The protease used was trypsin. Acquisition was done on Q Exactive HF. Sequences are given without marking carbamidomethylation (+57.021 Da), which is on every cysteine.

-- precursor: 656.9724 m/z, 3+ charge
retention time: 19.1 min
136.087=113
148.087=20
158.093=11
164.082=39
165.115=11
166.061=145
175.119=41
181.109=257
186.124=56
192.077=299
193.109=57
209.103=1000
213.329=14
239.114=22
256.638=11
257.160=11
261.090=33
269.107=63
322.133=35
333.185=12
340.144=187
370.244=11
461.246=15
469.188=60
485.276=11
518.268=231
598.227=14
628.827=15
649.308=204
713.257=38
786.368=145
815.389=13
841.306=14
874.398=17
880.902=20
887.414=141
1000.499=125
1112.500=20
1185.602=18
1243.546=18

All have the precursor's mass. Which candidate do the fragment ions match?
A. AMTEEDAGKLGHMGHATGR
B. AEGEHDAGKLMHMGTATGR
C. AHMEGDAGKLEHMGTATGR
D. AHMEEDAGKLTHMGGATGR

(D)
Matched b and y fragment ions: 2 for A, 2 for B, 7 for C and 18 for D.

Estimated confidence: firm, 99%
Annotation: 209.10 b2; 181.11 a2; 518.27 y6; 649.31 y7; 340.14 b3; 786.37 y8; 887.41 y9; 1000.50 y10; 269.11 internal-HM; 469.19 b4; 186.12 internal-GK; 175.12 y1; 713.26 b6; 322.13 b3-H2O; 261.09 internal-ME; 239.11 internal-TH; 880.90 y17 2+; 1185.60 y12; 628.83 y13 2+; 461.25 y5; 841.31 b8; 598.23 b5; 815.39 y16 2+; 333.19 y3; 370.24 internal-AGKL; 257.16 internal-AGK; 158.09 y1-NH3